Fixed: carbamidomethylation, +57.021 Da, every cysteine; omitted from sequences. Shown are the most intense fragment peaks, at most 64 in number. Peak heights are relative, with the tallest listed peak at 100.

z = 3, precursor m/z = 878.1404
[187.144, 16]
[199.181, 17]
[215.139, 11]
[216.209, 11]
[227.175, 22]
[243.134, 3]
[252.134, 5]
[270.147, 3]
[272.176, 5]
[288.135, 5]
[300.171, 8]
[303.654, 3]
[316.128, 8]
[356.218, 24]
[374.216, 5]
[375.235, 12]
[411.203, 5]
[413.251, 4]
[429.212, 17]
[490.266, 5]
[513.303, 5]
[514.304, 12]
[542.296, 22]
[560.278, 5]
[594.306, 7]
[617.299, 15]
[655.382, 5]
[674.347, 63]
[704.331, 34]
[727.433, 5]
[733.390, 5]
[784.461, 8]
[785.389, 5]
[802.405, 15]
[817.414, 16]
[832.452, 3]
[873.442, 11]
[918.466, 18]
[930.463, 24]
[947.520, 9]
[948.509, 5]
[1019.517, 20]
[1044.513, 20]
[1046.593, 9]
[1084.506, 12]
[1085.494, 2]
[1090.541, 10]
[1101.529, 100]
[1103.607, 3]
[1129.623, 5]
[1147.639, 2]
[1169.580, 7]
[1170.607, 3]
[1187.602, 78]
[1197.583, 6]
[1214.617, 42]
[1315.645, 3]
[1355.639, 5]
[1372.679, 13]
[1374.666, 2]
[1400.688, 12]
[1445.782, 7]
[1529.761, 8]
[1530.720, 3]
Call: TIKDVGLGYVTLGQPATTLSGGEAQR - 99%
Modified residues: none | Intensity explained: 38% | Bond coverage: 18 of 25 | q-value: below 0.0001 | Neutral mass: 2631.399 Da | Order not fixed by the main ion series: T1-I2, K3-L7, A24-R26
Fragment ions:
y12 1187.60
y7 704.33
y10 1019.52
y9 918.47
a2 187.14
y8 817.41
y6 617.30
y14 1372.68
b2 215.14
y11 1090.54
b10 1046.59
b9 947.52
b8 784.46
b14 1445.78
y12^2+ 594.31
y12-H2O 1169.58
y5 560.28
y16-NH3^2+ 785.39
y3 374.22
y14-NH3 1355.64
y4^2+ 252.13
b11-H2O 1129.62
b7 727.43
int. PAT 270.15
y13 1315.65
b11 1147.64
Probably mixed in: ILEWLGNGAQPSDTVR, charge 2, m/z 878.46; its peaks: b2 227.18, b3 356.22, y3 375.24, b4 542.30, b5 655.38, y6 674.35, y7 802.41, y8 873.44, y9 930.46, y10 1044.51, y11 1101.53, y12 1214.62, y13 1400.69

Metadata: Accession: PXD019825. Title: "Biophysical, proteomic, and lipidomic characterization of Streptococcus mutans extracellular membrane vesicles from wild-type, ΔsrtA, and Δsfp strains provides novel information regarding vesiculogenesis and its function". Derived from Streptococcus mutans serotype C. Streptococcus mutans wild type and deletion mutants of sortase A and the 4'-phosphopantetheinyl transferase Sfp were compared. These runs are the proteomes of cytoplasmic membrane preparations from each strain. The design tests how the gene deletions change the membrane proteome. Recorded for this sample: material: cytoplasmic membrane; medium: Terleckyj defined medium; genotype: srtA deletion. Digestion of the proteins employed trypsin. MS used: Q Exactive HF.